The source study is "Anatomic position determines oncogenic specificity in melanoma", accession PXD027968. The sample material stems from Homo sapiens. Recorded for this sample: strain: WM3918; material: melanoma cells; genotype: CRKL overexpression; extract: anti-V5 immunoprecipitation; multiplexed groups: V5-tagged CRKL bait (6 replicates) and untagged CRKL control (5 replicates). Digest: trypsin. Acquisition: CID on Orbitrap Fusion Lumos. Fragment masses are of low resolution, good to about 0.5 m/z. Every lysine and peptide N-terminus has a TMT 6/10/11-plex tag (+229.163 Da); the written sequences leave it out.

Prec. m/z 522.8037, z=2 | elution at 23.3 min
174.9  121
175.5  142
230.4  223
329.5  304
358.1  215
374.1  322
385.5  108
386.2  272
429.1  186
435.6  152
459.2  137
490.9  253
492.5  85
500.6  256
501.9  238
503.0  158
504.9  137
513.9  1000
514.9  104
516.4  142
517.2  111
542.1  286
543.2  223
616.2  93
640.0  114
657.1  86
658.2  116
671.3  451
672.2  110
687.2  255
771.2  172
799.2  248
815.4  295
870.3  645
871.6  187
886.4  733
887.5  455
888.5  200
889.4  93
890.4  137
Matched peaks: precursor-H2O 2+ = 513.9, b6 = 870.3, b4 = 671.3, y3 = 374.1, b3 = 542.1, y6 = 687.2, b5 = 799.2, b1 = 358.1, b2 = 429.1, y1 = 174.9, b4 iso1 = 672.2, y5 = 616.2
Best candidate: QALEQAR (confidence 85%); or AQLEAQR (confidence 15%)
More than one peptide fits the precursor and some of the fragments.
PTMs: only the fixed ones | Calculated monoisotopic mass: 1043.5926 Da | Backbone bonds with an ion: 6 of 6 | Taxon: Homo sapiens | Residues whose order the peaks leave open: none